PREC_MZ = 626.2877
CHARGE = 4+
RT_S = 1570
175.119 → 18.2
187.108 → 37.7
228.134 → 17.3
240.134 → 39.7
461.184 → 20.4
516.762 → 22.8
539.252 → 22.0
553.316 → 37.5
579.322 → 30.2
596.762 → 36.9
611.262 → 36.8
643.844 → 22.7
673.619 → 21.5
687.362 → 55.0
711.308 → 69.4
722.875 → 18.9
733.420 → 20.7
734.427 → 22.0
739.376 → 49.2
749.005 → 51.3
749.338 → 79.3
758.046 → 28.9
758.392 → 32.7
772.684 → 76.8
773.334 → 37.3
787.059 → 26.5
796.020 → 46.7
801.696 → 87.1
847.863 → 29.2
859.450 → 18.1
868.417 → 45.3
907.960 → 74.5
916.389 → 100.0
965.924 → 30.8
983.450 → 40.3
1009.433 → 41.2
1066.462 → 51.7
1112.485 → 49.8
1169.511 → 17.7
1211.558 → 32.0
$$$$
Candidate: VSALNSVHC(+57.02)EH(+57.02)VEDEGESRYK (0.45); alternatively VSALNSVHC(+57.02)E(+57.02)HVEDEGESRYK (0.25); alternatively something else (0.30)
Identified fragments, assuming the first: 553.316 [y4], 739.376 [y6 +GE], 868.417 [y7 +E], 983.450 [y8 +D], 1112.485 [y9 +E], 1211.558 [y10 +V], 847.863 [y13++ +C(+57.02)EH(+57.02)], 916.389 [y14++ +H], 611.262 [y14+++], 965.924 [y15++ +V], 1009.433 [y16++ +S], 1066.462 [y17++ +N], 711.308 [y17+++], 749.005 [y18+++ +L], 772.684 [y19+++ +A], 801.696 [y20+++ +S], 187.108 [b2 +VS], 240.134 [b3-H2O], 1169.511 [b20-H2O++], 228.134 [internal-LN], 749.338 [y18+++ 13C]

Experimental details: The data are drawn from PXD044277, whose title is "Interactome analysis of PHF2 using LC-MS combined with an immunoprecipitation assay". The sample derives from Homo sapiens. HepG2 cells transfected with Flag/SBP-PHF2; anti-Flag or streptavidin affinity pull-down; SDS-PAGE, in-gel reduction, alkylation and trypsin digestion; nanoLC (Easy nLC-1000) Q Exactive, data-dependent top-20 MS/MS, 70 min gradient. Sample details: strain: HepG2; material: cells; genotype: overexpression of Flag/SBP-tagged PHF2; extract: streptavidin affinity pull-down; treatment: bait: Flag/SBP-PHF2. Peptides were produced with trypsin as the protease. Mass spectrometer Q Exactive, fragmentation HCD.